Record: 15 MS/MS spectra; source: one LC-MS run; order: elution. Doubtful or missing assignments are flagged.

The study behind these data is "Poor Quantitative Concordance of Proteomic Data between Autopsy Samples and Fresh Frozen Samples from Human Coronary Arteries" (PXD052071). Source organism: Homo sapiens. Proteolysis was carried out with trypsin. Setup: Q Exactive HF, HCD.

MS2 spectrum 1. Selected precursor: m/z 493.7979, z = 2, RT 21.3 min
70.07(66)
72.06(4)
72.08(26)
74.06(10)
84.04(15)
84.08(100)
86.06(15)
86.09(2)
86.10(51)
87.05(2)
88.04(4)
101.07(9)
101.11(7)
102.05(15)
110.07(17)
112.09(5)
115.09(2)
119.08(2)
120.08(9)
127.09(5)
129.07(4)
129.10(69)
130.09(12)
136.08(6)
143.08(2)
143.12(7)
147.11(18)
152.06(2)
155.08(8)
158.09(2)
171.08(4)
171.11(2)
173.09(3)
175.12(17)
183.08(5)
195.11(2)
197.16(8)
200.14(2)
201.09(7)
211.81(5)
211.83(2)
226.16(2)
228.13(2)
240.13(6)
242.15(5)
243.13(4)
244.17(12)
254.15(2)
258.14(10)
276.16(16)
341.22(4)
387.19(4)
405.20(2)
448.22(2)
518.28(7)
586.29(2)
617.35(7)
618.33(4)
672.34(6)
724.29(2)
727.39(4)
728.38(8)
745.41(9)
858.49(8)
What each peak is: imm. K-NH3 at 84.08 | y1-H2O+ at 129.10 | imm. L/I at 86.10 | imm. V at 72.08 | y1+ at 147.11 | imm. E at 102.05 | imm. E-H2O at 84.04 | y1-NH3+ at 130.09 | y2-H2O+ at 258.14 | imm. Q at 101.07 | y6+ at 745.41 | y7+ at 858.49 | y6-NH3+ at 728.38 | a1+ at 101.11 | y4+ at 518.28 | y5+ at 617.35 | y3-H2O+ at 387.19 | IQV internal at 341.22 | y6-H2O+ at 727.39 | y3+ at 405.20 | b4-H2O++ at 226.16
Sequence: KIQVLEEK (high)
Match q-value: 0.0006
Protein's organism: Homo sapiens
Neutral mass: 985.581 Da

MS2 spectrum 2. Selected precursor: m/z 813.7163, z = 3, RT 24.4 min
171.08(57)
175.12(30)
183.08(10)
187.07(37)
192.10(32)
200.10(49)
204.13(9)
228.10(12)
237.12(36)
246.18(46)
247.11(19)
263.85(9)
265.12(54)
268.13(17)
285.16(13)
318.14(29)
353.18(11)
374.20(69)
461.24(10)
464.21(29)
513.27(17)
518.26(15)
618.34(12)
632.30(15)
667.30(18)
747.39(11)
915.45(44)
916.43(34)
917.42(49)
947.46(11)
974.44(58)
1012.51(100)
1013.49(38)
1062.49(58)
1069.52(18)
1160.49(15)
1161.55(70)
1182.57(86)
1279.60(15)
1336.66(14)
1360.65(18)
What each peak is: no assignments
Sequence: unknown
Neutral mass: 2438.127 Da

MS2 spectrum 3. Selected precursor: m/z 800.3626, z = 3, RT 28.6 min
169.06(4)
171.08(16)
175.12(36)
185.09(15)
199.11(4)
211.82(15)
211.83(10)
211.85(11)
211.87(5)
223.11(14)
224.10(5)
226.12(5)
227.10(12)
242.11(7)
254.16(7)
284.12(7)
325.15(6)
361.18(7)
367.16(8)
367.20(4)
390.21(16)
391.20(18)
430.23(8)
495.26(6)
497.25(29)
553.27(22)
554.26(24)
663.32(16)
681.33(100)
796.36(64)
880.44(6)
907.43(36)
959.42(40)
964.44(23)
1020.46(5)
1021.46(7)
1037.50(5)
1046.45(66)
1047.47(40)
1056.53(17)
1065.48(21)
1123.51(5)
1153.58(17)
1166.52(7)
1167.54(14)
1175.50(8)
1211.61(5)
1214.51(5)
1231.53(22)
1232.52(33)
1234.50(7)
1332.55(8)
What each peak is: no assignments
Sequence: no reliable match
Neutral mass: 2398.066 Da

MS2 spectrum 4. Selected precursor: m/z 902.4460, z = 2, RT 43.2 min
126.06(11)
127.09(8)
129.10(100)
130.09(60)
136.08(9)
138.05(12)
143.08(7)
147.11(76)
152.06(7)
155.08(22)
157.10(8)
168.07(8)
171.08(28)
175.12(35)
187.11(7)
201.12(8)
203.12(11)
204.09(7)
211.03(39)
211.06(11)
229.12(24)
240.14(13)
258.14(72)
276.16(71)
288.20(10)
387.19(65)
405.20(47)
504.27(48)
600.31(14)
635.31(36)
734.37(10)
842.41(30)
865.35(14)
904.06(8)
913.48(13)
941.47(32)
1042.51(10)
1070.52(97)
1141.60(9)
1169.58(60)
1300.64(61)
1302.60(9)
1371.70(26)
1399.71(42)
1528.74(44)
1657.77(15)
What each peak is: y1-H2O+ at 129.10 | b10+ at 1070.52 | y1+ at 147.11 | y2-H2O+ at 258.14 | y2+ at 276.16 | y3-H2O+ at 387.19 | b12+ at 1300.64 | y1-NH3+ at 130.09 | b11+ at 1169.58 | y4+ at 504.27 | y3+ at 405.20 | b14+ at 1528.74 | b13+ at 1399.71 | y5+ at 635.31 | b9+ at 941.47 | b8+ at 842.41 | a13+ at 1371.70 | VE internal at 229.12 | b15+ at 1657.77 | b6+ at 600.31 | a9+ at 913.48 | y6+ at 734.37 | a11+ at 1141.60 | SI internal at 201.12
Sequence: RGSIGENQVEVMVEEK (high)
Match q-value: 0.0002
Protein's organism: Homo sapiens
Neutral mass: 1802.877 Da

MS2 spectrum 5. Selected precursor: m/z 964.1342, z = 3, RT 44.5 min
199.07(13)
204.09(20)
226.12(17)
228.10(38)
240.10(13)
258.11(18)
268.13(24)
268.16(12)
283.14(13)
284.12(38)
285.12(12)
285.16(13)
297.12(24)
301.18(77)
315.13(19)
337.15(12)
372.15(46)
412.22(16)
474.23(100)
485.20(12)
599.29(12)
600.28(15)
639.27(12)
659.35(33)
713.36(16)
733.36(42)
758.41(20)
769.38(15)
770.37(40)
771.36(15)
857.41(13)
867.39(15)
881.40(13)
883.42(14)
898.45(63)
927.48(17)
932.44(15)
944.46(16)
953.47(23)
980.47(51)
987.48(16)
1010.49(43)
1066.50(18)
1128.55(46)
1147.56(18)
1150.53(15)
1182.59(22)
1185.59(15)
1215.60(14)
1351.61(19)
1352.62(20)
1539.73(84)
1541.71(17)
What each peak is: no assignments
Sequence: no peptide assigned
Neutral mass: 2889.381 Da

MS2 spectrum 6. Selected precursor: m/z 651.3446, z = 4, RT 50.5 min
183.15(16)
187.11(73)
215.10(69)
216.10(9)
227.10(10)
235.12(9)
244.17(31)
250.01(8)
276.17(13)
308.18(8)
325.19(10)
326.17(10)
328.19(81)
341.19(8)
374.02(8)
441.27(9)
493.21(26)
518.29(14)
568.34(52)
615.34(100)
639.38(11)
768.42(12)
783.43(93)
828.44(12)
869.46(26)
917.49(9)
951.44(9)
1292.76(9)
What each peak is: y5+ at 615.34 | y7+ at 783.43 | b3+ at 328.19 | a2+ at 187.11 | b2+ at 215.10 | y4+ at 518.29 | y2+ at 276.17 | PEV internal at 326.17 | PE internal at 227.10 | SQ internal at 216.10 | PH internal at 235.12 | b4+ at 441.27 | y5++ at 308.18
Sequence: DVLLPHKPYPEVSQSEPAPLETR (fairly high)
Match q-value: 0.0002
Protein's organism: Homo sapiens
Neutral mass: 2601.349 Da

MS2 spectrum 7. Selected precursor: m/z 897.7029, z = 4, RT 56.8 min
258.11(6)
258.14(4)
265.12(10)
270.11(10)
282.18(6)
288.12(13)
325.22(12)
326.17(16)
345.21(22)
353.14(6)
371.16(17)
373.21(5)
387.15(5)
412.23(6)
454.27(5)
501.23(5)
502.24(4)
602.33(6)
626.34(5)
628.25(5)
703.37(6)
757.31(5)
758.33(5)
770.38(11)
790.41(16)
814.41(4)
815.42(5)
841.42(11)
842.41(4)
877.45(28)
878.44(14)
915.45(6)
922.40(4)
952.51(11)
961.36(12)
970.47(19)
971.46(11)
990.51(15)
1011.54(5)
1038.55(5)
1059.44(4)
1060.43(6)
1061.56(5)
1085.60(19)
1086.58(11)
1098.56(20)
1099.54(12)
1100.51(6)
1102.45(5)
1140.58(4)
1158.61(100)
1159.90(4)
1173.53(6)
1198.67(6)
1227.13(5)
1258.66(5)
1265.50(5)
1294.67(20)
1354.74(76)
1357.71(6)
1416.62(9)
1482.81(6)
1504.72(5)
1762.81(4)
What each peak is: y11+ at 1158.61 | y13+ at 1354.74 | y8+ at 877.45 | y3+ at 345.21 | b3-H2O+ at 326.17 | y7+ at 790.41 | y9+ at 990.51 | TEG internal at 288.12 | KPV internal at 325.22 | PWKEQT internal at 770.38 | PAL internal at 282.18 | y5+ at 602.33 | y14+ at 1482.81 | y6+ at 703.37 | PWK internal at 412.23 | QE internal at 258.11 | y10+ at 1061.56 | y11-H2O+ at 1140.58 | KE internal at 258.14 | b5+ at 502.24
Sequence: ITEGTTQEEFPWKEQTAEKPVPALSSTAWTPK (fairly high)
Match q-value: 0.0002
Protein's organism: Homo sapiens
Neutral mass: 3586.782 Da

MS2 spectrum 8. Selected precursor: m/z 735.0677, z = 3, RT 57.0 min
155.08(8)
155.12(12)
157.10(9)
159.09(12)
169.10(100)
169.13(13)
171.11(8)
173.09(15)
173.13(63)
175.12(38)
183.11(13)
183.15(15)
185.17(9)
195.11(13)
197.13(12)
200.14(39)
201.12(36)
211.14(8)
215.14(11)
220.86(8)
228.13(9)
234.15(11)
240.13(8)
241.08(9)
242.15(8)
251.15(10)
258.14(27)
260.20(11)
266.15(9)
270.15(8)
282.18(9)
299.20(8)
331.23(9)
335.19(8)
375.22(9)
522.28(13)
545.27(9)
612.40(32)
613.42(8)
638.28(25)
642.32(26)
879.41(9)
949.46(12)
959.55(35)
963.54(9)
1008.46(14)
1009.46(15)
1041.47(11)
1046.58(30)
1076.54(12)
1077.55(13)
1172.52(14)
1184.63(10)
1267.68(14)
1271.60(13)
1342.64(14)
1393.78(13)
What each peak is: b2+ at 169.10 | y9+ at 959.55 | y6+ at 612.40 | y10+ at 1046.58 | PPVAYN internal at 642.32 | y13+ at 1393.78 | y2+ at 260.20 | y3+ at 331.23 | PLA internal at 282.18 | b3+ at 266.15 | PVAYN internal at 545.27
Sequence: APPPVAYNPIHSPSYPLAALK (fairly high)
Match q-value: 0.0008
Protein's organism: Homo sapiens
Neutral mass: 2202.181 Da

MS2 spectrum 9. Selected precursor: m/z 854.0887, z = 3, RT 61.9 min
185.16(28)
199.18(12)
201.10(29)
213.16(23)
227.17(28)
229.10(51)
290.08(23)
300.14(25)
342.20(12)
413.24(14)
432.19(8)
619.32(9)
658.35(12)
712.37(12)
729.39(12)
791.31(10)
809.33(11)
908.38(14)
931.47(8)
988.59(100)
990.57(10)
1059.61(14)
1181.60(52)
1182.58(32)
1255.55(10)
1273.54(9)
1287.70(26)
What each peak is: y9+ at 988.59 | y12+ at 1287.70 | PMA internal at 300.14 | b2+ at 290.08 | y10+ at 1059.61 | b8+ at 908.38 | PGNYLI internal at 658.35 | b7+ at 809.33 | b7-H2O+ at 791.31 | b11-H2O+ at 1255.55 | b11+ at 1273.54 | PGNY internal at 432.19
Sequence: EC(cam)PEGHVVTYTPMAPGNYLIAIK (fairly high)
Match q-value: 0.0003
Protein's organism: Homo sapiens
Neutral mass: 2559.244 Da

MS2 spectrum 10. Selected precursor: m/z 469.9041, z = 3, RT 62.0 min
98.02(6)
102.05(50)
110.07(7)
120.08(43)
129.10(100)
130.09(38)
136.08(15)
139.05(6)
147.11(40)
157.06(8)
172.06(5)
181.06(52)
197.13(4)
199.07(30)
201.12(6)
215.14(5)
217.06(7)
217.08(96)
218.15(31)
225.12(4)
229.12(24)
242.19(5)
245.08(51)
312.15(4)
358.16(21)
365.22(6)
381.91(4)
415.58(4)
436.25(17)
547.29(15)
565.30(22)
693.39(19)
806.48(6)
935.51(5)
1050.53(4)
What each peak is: y1-H2O+ at 129.10 | a2+ at 217.08 | b2+ at 245.08 | imm. E at 102.05 | imm. F at 120.08 | y1+ at 147.11 | y1-NH3+ at 130.09 | y2+ at 218.15 | LD internal at 229.12 | y5+ at 565.30 | b3+ at 358.16 | y6+ at 693.39 | y4+ at 436.25 | y5-H2O+ at 547.29 | y2-NH3+ at 201.12 | y3+ at 365.22 | y7+ at 806.48 | y8+ at 935.51 | LK internal at 242.19
Sequence: DELDELKEAFAK (high)
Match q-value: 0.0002
Protein's organism: Homo sapiens
Neutral mass: 1406.690 Da

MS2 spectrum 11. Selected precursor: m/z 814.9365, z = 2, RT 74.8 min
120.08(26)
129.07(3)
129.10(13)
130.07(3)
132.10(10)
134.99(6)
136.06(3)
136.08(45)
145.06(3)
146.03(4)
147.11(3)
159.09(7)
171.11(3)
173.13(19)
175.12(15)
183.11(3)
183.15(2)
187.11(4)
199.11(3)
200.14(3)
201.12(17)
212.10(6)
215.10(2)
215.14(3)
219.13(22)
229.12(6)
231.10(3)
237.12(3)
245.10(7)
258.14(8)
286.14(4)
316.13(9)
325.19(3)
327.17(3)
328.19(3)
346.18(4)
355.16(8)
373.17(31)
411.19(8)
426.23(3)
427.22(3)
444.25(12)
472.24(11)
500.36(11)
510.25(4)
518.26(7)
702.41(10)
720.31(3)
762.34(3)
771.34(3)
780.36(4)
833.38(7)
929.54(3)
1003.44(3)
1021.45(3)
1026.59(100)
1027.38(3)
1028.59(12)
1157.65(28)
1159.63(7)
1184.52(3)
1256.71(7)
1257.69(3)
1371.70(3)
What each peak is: y9+ at 1026.59 | b4+ at 373.17 | y10+ at 1157.65 | IS-CO internal at 173.13 | IS internal at 201.12 | y1+ at 175.12 | a5+ at 444.25 | b5+ at 472.24 | y4+ at 500.36 | y6+ at 702.41 | b3+ at 258.14 | b4-H2O+ at 355.16 | y11+ at 1256.71 | LD internal at 229.12 | PN internal at 212.10 | GLD internal at 286.14 | PNI internal at 325.19 | y8+ at 929.54 | b2+ at 145.06 | IS-H2O internal at 183.11 | LDV internal at 328.19 | GL internal at 171.11
Sequence: SGLDVMPNISDVLLR (high)
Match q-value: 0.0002
Protein's organism: Homo sapiens
Neutral mass: 1627.858 Da

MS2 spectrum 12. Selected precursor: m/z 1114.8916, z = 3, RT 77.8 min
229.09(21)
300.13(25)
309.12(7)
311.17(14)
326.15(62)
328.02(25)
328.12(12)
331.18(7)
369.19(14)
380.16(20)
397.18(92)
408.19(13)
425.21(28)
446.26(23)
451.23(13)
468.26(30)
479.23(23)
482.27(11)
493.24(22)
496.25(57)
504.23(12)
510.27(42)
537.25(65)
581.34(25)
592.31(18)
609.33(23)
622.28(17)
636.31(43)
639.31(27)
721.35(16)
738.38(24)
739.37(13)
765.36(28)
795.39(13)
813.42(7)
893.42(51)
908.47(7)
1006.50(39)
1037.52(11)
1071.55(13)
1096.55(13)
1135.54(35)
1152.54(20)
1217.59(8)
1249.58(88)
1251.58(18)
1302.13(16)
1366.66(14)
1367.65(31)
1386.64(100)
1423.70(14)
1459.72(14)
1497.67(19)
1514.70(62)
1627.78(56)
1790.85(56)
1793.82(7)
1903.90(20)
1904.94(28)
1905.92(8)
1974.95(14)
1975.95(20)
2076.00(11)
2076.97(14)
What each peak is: no assignments
Sequence: unknown
Neutral mass: 3341.653 Da

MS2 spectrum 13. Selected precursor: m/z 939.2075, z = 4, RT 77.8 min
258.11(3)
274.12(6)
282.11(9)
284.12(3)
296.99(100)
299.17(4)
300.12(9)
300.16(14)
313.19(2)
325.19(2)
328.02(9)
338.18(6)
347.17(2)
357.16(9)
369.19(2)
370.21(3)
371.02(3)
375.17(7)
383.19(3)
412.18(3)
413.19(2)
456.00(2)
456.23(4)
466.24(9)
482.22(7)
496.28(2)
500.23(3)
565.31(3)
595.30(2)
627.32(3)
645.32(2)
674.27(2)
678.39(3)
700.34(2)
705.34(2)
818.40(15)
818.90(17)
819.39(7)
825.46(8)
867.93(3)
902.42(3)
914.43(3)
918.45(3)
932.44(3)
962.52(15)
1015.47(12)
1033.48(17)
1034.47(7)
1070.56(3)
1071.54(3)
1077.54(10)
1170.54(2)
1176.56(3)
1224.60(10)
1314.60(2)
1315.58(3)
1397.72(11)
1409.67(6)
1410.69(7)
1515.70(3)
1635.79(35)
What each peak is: y13+ at 1635.79 | b10+ at 1033.48 | y13++ at 818.40 | y7+ at 962.52 | b3+ at 300.16 | b10-H2O+ at 1015.47 | y9+ at 1224.60 | y8+ at 1077.54 | y3+ at 466.24 | SWT-H2O internal at 357.16 | PDS internal at 300.12 | PDS-H2O internal at 282.11 | y6+ at 825.46 | SWT internal at 375.17 | y2+ at 338.18 | SW internal at 274.12 | y5+ at 678.39 | b9+ at 932.44 | b9-H2O+ at 914.43 | PEGQ internal at 412.18 | PDSLS internal at 500.23 | b6-H2O+ at 627.32 | PEG internal at 284.12 | y4+ at 565.31 | y14++ at 867.93 | VPEG internal at 383.19 | y15++ at 918.45 | b13-H2O+ at 1314.60 | b5-H2O+ at 496.28 | b6+ at 645.32
Sequence: LGELTMTDATPDSLSLSWTVPEGQFDHFLVQYR (high)
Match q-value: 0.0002
Protein's organism: Homo sapiens
Neutral mass: 3752.801 Da

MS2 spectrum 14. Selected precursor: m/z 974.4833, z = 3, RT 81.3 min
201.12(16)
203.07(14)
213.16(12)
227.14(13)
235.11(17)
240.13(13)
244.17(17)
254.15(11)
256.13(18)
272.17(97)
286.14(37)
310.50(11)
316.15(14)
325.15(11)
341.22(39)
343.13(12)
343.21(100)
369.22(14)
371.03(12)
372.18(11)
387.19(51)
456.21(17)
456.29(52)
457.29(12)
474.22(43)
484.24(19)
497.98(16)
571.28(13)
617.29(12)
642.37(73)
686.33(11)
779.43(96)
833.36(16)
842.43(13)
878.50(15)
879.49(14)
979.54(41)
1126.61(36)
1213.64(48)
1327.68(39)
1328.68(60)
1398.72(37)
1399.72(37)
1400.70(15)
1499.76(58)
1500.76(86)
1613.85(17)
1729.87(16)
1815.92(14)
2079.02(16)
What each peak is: no assignments
Sequence: not identified
Neutral mass: 2920.428 Da
Seems to contain ions of: TGLDSPTGIDFSDITANSFTVHWIAPR (3+, m/z 973.48): y2+ at 272.17 | y3+ at 343.21 | b4+ at 387.19 | y4+ at 456.29 | b5+ at 474.22 | y5+ at 642.37 | y6+ at 779.43 | b9+ at 842.43 | y7+ at 878.50 | y8+ at 979.54 | y9+ at 1126.61 | y10+ at 1213.64

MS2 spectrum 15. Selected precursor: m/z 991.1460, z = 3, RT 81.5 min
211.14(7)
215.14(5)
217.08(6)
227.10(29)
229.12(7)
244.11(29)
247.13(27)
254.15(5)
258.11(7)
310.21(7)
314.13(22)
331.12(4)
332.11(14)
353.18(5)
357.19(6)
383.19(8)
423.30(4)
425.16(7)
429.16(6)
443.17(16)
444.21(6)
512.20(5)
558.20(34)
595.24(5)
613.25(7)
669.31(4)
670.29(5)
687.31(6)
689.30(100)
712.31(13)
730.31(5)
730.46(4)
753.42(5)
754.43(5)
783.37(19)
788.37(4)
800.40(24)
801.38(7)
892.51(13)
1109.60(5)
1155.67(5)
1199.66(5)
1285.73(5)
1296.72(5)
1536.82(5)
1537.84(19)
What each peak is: y6+ at 689.30 | PESED internal at 558.20 | EP internal at 227.10 | b2+ at 244.11 | y2+ at 247.13 | b7+ at 800.40 | PTD internal at 314.13 | b7-NH3+ at 783.37 | EPTD internal at 443.17 | TDD internal at 332.11 | y2-H2O+ at 229.12 | PIV internal at 310.21 | IP internal at 211.14 | b6+ at 687.31 | SE internal at 217.08 | b3+ at 357.19 | ISEN internal at 444.21 | PTDD internal at 429.16 | b14-NH3+ at 1536.82 | b10+ at 1109.60 | b6-NH3+ at 670.29 | IT internal at 215.14 | b6-H2O+ at 669.31 | y7+ at 788.37 | SEN internal at 331.12 | IPIV internal at 423.30
Sequence: GWISENIPIVITTEPTDDTTVPESEDL (fairly high)
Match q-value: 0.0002
Protein's organism: Homo sapiens
Neutral mass: 2970.416 Da